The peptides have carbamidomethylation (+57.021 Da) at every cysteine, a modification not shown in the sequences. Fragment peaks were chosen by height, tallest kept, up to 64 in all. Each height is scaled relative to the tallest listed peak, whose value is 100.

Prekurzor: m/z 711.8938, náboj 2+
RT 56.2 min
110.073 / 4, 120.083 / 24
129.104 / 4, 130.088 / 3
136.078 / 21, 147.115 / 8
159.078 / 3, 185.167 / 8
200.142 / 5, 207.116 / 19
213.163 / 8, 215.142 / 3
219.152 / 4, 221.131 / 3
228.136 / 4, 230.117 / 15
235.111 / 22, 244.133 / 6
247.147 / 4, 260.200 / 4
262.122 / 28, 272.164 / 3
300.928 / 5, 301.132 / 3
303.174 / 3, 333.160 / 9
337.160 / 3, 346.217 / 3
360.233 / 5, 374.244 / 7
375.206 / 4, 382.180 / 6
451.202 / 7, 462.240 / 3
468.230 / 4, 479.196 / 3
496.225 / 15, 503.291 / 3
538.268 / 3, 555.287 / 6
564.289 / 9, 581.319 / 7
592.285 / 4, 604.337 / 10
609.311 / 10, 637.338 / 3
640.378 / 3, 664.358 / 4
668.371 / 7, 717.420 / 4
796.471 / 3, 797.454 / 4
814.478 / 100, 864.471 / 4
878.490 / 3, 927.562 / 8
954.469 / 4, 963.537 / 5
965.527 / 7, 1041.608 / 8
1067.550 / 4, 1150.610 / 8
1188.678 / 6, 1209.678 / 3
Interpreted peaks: imm F 120.083; y1-H2O 129.104; y1-NH3 130.088; imm Y 136.078; y1 147.115; NI-CO internal 200.142; a2 207.116; IT internal 215.142; NI internal 228.136; b2 235.111; y2 260.200; FN internal 262.122; AFN internal 333.160; y3 374.244; FNI internal 375.206; b3 382.180; a4 468.230; b4-NH3 479.196; b4 496.225; y4 503.291; PITEN internal 555.287; a5 581.319; b5-NH3 592.285; y5 604.337; b5 609.311; PITENL internal 668.371; y6 717.420; y7-H2O 796.471; y7-NH3 797.454; y7 814.478; y8 927.562; y9 1041.608; y10 1188.678
Possible identities: {"YAFNIPITENLK": 0.99}
Molecular formula: C67H103N15O19
Calculated mass: 1421.7555 Da
Precursor mass error: +12.3 ppm
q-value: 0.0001
Protein: GNAT family N-acetyltransferase (RAK27_01375, A0AAW9JYM9)
Residues: 21-32
Protein's organism: Carnobacterium maltaromaticum
Neutral mass: 1421.773 Da
Order taken from the database: Y1-A2
Probably mixed in: IVFVVNIYQAQK/2 at m/z 711.42, with b2 213.163; b3 360.233; y5 637.338; y7 864.471; y8 963.537; y10 1209.678

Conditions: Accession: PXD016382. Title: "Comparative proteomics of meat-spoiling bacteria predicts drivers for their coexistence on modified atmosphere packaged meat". Experimental condition: material: bacterial cells; medium: meat simulation medium; time: exponential growth phase. Protease used: trypsin. Fragmentation: HCD; instrument: Q Exactive HF-X.